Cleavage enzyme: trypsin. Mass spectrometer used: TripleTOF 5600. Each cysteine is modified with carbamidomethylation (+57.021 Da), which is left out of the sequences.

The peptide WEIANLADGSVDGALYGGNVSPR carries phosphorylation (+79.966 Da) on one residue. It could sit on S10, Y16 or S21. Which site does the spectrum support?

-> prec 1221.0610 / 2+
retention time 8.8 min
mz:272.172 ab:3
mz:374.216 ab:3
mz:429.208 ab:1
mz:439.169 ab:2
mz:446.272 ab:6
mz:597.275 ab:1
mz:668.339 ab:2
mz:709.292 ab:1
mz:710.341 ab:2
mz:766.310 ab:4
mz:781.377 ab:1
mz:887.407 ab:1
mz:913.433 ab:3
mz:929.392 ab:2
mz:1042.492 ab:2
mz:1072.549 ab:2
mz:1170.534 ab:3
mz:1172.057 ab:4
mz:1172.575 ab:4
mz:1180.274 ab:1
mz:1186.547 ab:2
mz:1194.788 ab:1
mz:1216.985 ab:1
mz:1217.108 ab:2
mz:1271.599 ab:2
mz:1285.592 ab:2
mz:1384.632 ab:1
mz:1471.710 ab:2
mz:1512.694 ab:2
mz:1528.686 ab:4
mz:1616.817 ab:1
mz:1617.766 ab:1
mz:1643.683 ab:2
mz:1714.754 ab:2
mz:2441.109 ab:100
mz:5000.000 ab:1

WEIANLADGSVDGALYGGNVS[+79.9663]PR, with S21 as the site. Fits S21, not Y16: y3 at 439.169, y6 at 709.292 and y7 at 766.310. With the modification on S21 there is a fit to y7 at 766.310, y9 at 1042.492 and y11 at 1170.534; with it on S10 there is not.

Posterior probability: 99%
Peaks accounted for:
2441.109 prec
1528.686 y15
766.310 y7
1172.057 prec-H3PO4 2+
1170.534 y11
913.433 b8
272.172 y2
1042.492 y9
1271.599 b12
668.339 y7-H3PO4
929.392 y8
1714.754 y17
710.341 b6-NH3
439.169 y3
1072.549 y11-H3PO4
1643.683 y16
709.292 y6
781.377 b7-NH3
1384.632 y13
597.275 b5-NH3
429.208 b3